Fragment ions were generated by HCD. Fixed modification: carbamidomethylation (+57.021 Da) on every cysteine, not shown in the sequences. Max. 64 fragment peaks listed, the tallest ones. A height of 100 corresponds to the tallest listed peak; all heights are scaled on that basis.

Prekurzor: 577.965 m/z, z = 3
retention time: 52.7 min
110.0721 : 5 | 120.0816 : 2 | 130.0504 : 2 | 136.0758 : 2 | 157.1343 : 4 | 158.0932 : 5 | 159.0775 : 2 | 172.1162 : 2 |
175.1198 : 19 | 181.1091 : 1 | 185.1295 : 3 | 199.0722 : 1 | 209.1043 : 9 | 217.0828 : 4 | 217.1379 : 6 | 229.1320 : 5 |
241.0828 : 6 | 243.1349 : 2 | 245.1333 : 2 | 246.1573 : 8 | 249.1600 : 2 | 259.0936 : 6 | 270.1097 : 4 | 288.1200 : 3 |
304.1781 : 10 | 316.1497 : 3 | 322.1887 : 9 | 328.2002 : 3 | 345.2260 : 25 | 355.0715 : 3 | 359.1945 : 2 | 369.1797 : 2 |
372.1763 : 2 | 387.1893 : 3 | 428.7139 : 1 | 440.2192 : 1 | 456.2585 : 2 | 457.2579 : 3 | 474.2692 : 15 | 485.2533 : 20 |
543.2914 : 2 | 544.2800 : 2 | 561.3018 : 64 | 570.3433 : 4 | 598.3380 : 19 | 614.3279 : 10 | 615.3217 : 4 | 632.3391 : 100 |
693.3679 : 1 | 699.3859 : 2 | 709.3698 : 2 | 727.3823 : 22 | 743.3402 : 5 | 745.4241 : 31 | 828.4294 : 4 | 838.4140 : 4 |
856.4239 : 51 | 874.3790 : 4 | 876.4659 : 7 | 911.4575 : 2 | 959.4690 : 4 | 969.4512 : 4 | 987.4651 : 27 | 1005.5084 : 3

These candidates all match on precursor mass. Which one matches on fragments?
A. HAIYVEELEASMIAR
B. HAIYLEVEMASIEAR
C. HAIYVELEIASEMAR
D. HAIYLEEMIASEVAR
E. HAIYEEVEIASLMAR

D - HAIYLEEMIASEVAR. b and y ions matched to peaks: 5 for A, 8 for B, 5 for C, 17 for D and 7 for E.

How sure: 99%
Assigned peaks: y6 at 632.3391, y5 at 561.3018, b7 at 856.4239, y7 at 745.4241, b8 at 987.4651, y3 at 345.2260, b6 at 727.3823, b4 at 485.2533, y1 at 175.1198, b5 at 598.3380, y4 at 474.2692, y6-H2O at 614.3279, b3-H2O at 304.1781, b2 at 209.1043, b3 at 322.1887, y2 at 246.1573, y8 at 876.4659, MI-CO internal at 217.1379, EE-H2O internal at 241.0828, EE internal at 259.0936, y2-NH3 at 229.1320, y1-NH3 at 158.0932, imm. H at 110.0721, a7 at 828.4294, b7-H2O at 838.4140, ASE-H2O internal at 270.1097, SE internal at 217.0828, a5 at 570.3433, b8-H2O at 969.4512, AI-CO internal at 157.1343, a8 at 959.4690, y3-NH3 at 328.2002, SEV internal at 316.1497, a4 at 457.2579, ASE internal at 288.1200, y9 at 1005.5084, AI internal at 185.1295, ASEV internal at 387.1893, y5-H2O at 543.2914, y4-H2O at 456.2585, a6 at 699.3859, b6-H2O at 709.3698, LE internal at 243.1349, LEE internal at 372.1763, MI internal at 245.1333, imm. Y at 136.0758, y5-NH3 at 544.2800, AS internal at 159.0775, SE-H2O internal at 199.0722, a2 at 181.1091, b7++ at 428.7139